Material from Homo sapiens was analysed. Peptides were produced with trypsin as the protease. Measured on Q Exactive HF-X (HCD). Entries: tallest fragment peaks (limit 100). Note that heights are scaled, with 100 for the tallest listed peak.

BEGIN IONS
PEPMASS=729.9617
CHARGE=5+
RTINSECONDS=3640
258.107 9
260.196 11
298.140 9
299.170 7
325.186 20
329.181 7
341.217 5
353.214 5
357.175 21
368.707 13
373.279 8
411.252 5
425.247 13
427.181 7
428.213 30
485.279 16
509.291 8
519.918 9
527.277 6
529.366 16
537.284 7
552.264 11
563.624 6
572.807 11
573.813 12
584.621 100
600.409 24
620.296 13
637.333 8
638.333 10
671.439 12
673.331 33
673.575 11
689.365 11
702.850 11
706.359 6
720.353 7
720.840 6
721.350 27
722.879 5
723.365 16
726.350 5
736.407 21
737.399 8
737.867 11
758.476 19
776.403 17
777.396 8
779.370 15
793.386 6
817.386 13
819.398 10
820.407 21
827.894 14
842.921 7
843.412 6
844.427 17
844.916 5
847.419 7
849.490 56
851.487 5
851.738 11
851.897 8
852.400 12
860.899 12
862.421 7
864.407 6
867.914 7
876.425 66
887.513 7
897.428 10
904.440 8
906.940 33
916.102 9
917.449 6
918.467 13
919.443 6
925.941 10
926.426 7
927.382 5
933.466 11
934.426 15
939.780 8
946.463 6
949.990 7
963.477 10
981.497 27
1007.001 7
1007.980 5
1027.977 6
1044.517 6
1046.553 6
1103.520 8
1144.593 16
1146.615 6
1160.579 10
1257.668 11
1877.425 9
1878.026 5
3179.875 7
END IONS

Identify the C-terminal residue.
Lysine, symbol K.

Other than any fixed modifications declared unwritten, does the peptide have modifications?
None to report.

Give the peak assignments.
260.196 → y(2)
298.140 → internal PAE
299.170 → internal AAGV
329.181 → internal SLGA
341.217 → internal AGVL
357.175 → internal LGAD
368.707 → b(6)++
373.279 → y(3)
425.247 → b(7)++
427.181 → internal PAEE
509.291 → b(9)++
529.366 → y(5)
573.813 → b(10)++
600.409 → y(6)
637.333 → b(5)
638.333 → b(11)++
671.439 → y(7)
702.850 → b(12)++
706.359 → y(15)++
726.350 → precursor-H2O^5
736.407 → b(6)
758.476 → y(8)
776.403 → y(17)-H2O++
817.386 → b(14)++
842.921 → y(18)++
849.490 → b(7)
851.897 → b(15)-H2O++
852.400 → b(15)-NH3++
860.899 → b(15)++
887.513 → y(9)
906.940 → y(20)++
917.449 → b(16)++
963.477 → y(21)++
1007.001 → y(22)++
1146.615 → b(10)
1257.668 → b(11)-H2O

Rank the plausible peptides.
LRHTEVLPAEEENDSLGADGTHGAGAMESAAGVLIK
Probability: 0.99

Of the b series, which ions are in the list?
b5, b6, b7, b9, b10, b11, b12, b14, b15 and b16.

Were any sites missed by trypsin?
1 skipped, after R2.

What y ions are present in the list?
y2, y3, y5, y6, y7, y8, y9, y15, y18, y20, y21 and y22.

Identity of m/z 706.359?
The ion observed at m/z 706.359 is y(15)++. It represents the last 15 residues (HGAGAMESAAGVLIK), charge 2+.